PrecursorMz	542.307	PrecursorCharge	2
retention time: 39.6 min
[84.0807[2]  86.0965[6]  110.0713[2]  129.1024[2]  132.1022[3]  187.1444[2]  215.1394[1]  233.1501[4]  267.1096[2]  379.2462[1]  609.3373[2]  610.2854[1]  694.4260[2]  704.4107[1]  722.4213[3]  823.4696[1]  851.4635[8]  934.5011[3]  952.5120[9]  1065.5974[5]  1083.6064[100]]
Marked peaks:
K-NH3 immonium: 84.0807
L/I immonium: 86.0965
H immonium: 110.0713
y1: 132.1022
y2-H2O: 215.1394
y2: 233.1501
b3: 379.2462
b5: 609.3373
a6: 694.4260
b6-H2O: 704.4107
b6: 722.4213
a7: 823.4696
b7: 851.4635
b8-H2O: 934.5011
b8: 952.5120
precursor: 1083.6064
Best match: KIHETIETI
Chance of being right: 99%
PTMs: none
Formula: C48H82N12O16
Calculated monoisotopic mass: 1082.5972 Da
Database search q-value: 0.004
Protein: SWI/SNF-related matrix-associated actin-dependent regulator of chromatin subfamily D member 1 (SMARCD1, Q96GM5)
Location: 423-431

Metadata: The material is from Homo sapiens. Sample conditions: run type: fraction series; strain: SK-N-MC expressing HLA-A*02:01; material: cells; health: Ewing sarcoma; treatment: untreated; extract: HLA class I peptides (bb7.2 immunoprecipitation); fraction: 7. The peptides under study were measured in the absence of a protease digestion step. Spectrometer: Orbitrap Fusion.